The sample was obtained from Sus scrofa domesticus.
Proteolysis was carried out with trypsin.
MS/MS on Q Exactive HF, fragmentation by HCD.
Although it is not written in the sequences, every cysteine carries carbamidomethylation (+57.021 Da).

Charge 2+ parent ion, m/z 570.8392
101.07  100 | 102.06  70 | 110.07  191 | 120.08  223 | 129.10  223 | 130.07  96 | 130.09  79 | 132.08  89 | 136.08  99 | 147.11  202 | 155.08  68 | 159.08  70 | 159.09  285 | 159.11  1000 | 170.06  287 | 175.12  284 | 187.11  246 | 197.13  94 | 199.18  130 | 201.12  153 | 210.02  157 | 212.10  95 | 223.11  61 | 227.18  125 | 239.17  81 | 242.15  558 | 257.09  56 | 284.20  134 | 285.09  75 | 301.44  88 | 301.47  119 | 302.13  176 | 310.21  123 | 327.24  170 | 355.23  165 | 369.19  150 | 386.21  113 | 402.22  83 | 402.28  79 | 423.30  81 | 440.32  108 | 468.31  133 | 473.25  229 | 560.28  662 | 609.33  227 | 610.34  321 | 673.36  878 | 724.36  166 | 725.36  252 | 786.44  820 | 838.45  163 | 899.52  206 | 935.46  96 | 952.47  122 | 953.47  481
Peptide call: AGLLLLSSPNR 99%
Monoisotopic mass: 1139.6663 Da; Mass error: -2.1 ppm; Explained intensity: 41%; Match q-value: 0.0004; Neutral mass: 1139.664 Da
Peaks accounted for: a(2) 101.07; y(1) 175.12; b(3) 242.15; int. GLL 284.20; a(4) 327.24; b(4) 355.23; y(3)-NH3 369.19; y(3) 386.21; a(5) 440.32; b(5) 468.31; y(4) 473.25; y(5) 560.28; y(6) 673.36; y(7) 786.44; y(8) 899.52